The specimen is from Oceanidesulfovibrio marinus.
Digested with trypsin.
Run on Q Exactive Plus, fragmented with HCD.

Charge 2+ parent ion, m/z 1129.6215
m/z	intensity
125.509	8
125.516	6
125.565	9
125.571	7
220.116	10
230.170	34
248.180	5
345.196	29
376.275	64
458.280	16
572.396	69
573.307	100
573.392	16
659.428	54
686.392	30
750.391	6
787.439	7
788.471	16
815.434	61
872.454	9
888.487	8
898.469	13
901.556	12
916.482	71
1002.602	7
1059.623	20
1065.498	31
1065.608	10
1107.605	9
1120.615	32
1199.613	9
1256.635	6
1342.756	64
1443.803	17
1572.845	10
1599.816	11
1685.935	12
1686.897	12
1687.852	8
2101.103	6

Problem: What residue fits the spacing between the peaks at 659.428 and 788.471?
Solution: The match is glutamate (E): gap 129.043, residue mass 129.043.

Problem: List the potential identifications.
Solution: (tmt)-DLDIETPWGTLESPVK(tmt)
Confidence: 99%

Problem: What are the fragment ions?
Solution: {"376.275": "y1 +K(tmt)", "572.396": "y3 +PV", "659.428": "y4 +S", "788.471": "y5 +E", "901.556": "y6 +L", "1002.602": "y7 +T", "1059.623": "y8 +G", "1342.756": "y10 +PW", "1443.803": "y11 +T", "1572.845": "y12 +E", "1685.935": "y13 +I", "345.196": "b1 +(tmt)-D", "458.280": "b2 +L", "573.307": "b3 +D", "686.392": "b4 +I", "815.434": "b5 +E", "916.482": "b6 +T", "1199.613": "b8 +PW", "1256.635": "b9 +G", "1599.816": "b12 +TLE", "898.469": "b6-H2O", "787.439": "a5", "888.487": "a6", "1120.615": "precursor-H2O^2+", "230.170": "cleaved tag"}

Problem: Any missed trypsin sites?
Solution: No missed sites.